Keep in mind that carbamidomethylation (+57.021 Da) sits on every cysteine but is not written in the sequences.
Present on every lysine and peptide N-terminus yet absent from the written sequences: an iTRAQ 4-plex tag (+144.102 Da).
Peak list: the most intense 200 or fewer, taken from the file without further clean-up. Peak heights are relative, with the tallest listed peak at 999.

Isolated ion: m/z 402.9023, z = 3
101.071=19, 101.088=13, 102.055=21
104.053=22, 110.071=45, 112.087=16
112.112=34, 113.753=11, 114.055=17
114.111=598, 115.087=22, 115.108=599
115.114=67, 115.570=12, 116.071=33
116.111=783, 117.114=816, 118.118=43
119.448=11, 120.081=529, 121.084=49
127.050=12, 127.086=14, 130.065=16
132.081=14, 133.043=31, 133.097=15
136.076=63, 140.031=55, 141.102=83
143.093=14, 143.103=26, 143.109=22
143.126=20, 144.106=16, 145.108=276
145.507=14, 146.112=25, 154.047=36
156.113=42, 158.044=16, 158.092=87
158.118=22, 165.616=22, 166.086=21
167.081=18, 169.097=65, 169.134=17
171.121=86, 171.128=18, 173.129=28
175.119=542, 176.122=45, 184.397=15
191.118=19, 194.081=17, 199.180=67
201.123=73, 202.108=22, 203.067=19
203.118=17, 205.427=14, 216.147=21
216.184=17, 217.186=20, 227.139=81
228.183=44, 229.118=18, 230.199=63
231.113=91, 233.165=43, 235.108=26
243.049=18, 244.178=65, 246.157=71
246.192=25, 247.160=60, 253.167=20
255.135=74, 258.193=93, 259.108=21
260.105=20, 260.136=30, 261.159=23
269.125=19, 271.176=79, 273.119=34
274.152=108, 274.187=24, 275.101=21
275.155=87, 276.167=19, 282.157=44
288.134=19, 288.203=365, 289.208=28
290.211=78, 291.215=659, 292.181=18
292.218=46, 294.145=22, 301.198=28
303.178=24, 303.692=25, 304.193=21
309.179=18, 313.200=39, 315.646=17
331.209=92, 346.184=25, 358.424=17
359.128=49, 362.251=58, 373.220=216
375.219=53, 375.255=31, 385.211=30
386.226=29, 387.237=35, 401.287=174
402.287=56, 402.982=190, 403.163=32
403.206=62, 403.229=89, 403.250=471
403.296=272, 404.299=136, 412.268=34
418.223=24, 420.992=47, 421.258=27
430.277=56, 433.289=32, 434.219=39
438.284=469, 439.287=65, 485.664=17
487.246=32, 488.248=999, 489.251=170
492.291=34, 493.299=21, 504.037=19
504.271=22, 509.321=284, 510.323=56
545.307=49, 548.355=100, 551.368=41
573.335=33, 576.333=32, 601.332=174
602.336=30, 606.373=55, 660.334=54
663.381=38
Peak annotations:
  114.11 reporter ion
  115.11 reporter ion
  115.11 reporter ion
  116.11 reporter ion
  117.11 reporter ion
  118.12 reporter ion+i
  120.08 immonium F
  121.08 immonium F+i
  141.10 int(PA-CO)
  145.11 tag ion
  146.11 tag ion+i
  169.10 int(PA)
  201.12 int(DL-CO)
  229.12 int(DL)
  230.20 a1
  258.19 b1
  274.19 y1-NH3
  291.22 y1
  292.22 y1+i
  303.69 y4^2
  304.19 y4^2+i
  373.22 b2
  421.26 y2-NH3
  438.28 y2
  439.29 y2+i
  488.25 b3
  489.25 b3+i
  492.29 y3-NH3
  493.30 y3-NH3+i
  509.32 y3
  510.32 y3+i
  573.34 a4
  601.33 b4
  602.34 b4+i
  606.37 y4
Assignment: LDDLPAFK (confidence 99%)
Monoisotopic mass: 1205.6900 Da; Error: -4.0 ppm; Bonds covered: 7 of 7; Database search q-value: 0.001; Observed mass: 1205.685 Da; Residues whose order the peaks leave open: none

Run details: Species of origin: Mus musculus. The sample: material: sperm; itraq mix: Cmtm4 knockout and wild type. Digest: trypsin. The measurements were made on Q Exactive.